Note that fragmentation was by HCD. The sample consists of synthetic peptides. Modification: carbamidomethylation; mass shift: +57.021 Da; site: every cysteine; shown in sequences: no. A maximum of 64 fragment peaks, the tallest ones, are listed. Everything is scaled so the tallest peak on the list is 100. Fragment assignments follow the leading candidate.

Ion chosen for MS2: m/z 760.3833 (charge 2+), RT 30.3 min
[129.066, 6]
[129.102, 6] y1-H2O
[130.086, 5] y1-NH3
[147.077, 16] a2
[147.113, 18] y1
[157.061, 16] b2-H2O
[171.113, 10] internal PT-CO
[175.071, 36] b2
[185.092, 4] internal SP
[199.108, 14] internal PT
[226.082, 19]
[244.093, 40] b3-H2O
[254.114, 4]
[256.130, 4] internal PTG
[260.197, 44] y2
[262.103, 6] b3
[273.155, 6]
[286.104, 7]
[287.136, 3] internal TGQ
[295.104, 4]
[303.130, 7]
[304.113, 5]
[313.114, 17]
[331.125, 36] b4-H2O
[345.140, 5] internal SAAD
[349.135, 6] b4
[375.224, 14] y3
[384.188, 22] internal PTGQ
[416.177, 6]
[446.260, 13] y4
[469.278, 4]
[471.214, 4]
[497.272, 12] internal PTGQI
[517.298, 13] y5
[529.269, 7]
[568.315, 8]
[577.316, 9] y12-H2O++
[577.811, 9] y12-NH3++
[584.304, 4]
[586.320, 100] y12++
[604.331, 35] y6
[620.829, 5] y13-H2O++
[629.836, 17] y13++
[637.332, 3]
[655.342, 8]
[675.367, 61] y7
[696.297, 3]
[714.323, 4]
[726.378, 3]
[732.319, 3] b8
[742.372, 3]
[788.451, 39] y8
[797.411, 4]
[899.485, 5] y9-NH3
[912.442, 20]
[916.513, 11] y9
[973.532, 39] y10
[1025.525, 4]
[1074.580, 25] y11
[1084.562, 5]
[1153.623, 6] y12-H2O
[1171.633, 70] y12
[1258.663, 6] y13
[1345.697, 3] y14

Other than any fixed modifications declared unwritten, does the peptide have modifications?
None.

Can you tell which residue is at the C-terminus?
That is lysine (K).

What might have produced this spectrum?
SSSSPTGQIASAADIK
Estimated probability: 0.99
Also possible: none in contention

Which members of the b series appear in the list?
b2, b3, b4 and b8.

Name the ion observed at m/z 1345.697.
m/z 1345.697 represents y14, namely the last 14 residues (SSPTGQIASAADIK), charge 1+.

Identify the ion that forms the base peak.
That's y12++ at m/z 586.320, in other words the last 12 residues (PTGQIASAADIK), charge 2+.